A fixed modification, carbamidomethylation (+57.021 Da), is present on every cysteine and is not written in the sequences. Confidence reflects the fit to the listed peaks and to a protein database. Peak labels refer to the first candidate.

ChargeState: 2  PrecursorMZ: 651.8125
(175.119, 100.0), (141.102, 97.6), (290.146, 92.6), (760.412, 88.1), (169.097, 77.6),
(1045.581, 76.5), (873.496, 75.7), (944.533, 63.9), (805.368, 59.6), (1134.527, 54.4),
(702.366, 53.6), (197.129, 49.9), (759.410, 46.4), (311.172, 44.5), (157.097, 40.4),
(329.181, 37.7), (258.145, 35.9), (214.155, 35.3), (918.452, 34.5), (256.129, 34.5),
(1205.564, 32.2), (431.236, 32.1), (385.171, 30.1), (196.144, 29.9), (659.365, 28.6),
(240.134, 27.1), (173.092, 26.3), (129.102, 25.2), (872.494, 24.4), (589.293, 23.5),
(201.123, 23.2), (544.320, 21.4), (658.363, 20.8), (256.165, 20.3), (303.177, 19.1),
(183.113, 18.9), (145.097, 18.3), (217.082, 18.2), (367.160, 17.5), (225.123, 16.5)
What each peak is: 175.12 [y1]; 290.15 [y2]; 589.29 [y5]; 805.37 [y7]; 918.45 [y8]; 1134.53 [y10]; 1205.56 [y11]; 169.10 [b2]; 256.13 [b3]; 385.17 [b4]; 367.16 [b4-H2O]; 141.10 [a2]
Call: PASELSELADDR (confident, 99%)
Modified residues: none; Molecular formula: C53H87N15O23; Theoretical neutral mass: 1301.6099 Da; Precursor error: +0.4 ppm; Bond coverage: 8 of 11; Measured neutral mass: 1301.610 Da; Stretches of unproven order: S6-E7, L8-D10

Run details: The study's record names Spodoptera frugiperda and Trichoplusia ni. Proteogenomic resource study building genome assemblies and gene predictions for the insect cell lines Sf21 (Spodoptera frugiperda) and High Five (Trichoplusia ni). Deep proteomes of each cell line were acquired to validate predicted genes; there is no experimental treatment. Sample conditions: strain: Sf21; material: cells; extract: tryptic peptides, high pH reversed-phase prefractionated; method: MaxQuant Andromeda peak list, HCD FTMS. The digesting enzyme was trypsin. Note that fragments of known charge are reported as if singly charged.